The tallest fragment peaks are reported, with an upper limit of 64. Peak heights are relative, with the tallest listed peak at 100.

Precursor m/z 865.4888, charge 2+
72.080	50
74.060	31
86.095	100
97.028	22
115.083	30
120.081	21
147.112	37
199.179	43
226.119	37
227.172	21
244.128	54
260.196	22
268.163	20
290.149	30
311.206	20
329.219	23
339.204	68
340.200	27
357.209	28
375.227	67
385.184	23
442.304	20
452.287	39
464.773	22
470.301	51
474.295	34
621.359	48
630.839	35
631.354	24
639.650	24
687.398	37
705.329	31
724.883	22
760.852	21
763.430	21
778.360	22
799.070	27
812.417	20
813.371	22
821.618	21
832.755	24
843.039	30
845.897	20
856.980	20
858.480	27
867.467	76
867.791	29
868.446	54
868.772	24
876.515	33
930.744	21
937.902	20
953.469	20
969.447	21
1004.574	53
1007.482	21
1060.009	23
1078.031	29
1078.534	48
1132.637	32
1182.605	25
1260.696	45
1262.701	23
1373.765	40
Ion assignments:
- 72.080: imm. V
- 74.060: imm. T
- 86.095: imm. L/I
- 120.081: imm. F
- 147.112: y1+
- 226.119: b3-H2O+
- 244.128: b3+
- 260.196: y2+
- 290.149: int. AAF
- 329.219: a4+
- 339.204: b4-H2O+
- 357.209: b4+
- 375.227: y3+
- 385.184: int. QQQ
- 442.304: a5+
- 452.287: b5-H2O+
- 470.301: b5+
- 474.295: y4+
- 621.359: y5+
- 630.839: y11++
- 687.398: y12++
- 763.430: y7+
- 856.980: precursor-NH3++
- 876.515: y8+
- 1004.574: y9+
- 1132.637: y10+
- 1260.696: y11+
- 1373.765: y12+
Plausible peptides:
1) AATILQQQLAAFVDLK	near certain
Chemical formula: C79H132N20O23 | Error: -8.3 ppm | Matched intensity: 53% | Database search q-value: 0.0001 | Source protein: DNA-directed RNA polymerase subunit alpha (rpoA, A0ABR6VD68) | Position in protein: 219-234 | Taxon: Pseudomonas taiwanensis | Stretches of unproven order: A1-T3

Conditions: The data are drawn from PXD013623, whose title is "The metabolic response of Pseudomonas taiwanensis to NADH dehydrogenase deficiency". The sample was sourced from Pseudomonas taiwanensis. The study tests whether the three respiratory-chain NADH dehydrogenases of the obligate aerobe Pseudomonas taiwanensis are essential, and how knocking out their genes affects physiology and metabolism. Proteomes of wild type and knockout strains were sampled at early, mid and late exponential growth. Conditions of this sample: strain: VLB120; material: cells. Protein digestion was performed with trypsin. Data acquired on 6550 iFunnel Q-TOF LC/MS.